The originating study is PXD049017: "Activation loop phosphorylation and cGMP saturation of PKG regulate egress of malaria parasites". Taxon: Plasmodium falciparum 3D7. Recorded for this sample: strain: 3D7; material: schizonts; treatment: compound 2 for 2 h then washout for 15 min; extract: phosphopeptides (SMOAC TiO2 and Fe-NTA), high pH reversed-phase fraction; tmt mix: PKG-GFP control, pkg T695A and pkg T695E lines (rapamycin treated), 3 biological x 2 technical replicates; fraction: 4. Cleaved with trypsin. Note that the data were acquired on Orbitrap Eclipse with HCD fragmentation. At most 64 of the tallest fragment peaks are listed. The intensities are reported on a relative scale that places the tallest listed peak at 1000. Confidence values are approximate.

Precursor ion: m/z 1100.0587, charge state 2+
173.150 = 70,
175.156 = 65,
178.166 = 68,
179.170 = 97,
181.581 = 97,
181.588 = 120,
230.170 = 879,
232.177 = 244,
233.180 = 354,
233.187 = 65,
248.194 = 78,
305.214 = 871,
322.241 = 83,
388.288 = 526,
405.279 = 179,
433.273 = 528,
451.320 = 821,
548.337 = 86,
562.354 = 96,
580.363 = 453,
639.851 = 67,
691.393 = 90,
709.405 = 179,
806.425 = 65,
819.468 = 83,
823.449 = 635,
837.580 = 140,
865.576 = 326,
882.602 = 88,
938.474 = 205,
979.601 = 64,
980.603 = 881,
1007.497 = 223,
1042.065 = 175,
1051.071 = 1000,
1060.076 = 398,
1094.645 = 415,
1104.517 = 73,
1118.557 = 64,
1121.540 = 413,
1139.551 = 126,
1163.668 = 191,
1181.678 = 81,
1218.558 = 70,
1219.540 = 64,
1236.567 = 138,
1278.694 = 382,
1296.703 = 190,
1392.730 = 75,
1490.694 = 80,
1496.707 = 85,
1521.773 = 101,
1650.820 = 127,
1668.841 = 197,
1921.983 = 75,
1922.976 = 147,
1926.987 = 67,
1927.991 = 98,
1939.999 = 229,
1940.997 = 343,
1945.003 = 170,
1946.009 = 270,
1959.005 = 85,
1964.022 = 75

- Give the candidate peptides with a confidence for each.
  (tmtpro)-QK(tmtpro)DNS(ph)DNEEK(tmtpro) [0.99]

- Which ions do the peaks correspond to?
  451.320 → y1
580.363 → y2
709.405 → y3
823.449 → y4
938.474 → y5
433.273 → b1
865.576 → b2
980.603 → b3
1094.645 → b4
562.354 → y2-H2O
691.393 → y3-H2O
806.425 → y4-NH3
1007.497 → y6-H3PO4
1121.540 → y7-H3PO4
1236.567 → y8-H3PO4
1163.668 → b5-H3PO4
1278.694 → b6-H3PO4
639.851 → b6-H3PO4++
1392.730 → b7-H3PO4
1521.773 → b8-H3PO4
1650.820 → b9-H3PO4
405.279 → a1
837.580 → a2
1051.071 → p-H3PO4++
548.337 → int(K(tmtpro)D)
305.214 → cleaved tag

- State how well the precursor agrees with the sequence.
  theoretical_mz=1100.0592; error=-0.4 ppm.

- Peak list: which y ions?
  y1, y2, y3, y4 and y5.

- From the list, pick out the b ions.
  b1, b2, b3 and b4.

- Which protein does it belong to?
  peptidylprolyl isomerase (PF3D7_1212400, Q8I5S8), residues 28 to 37.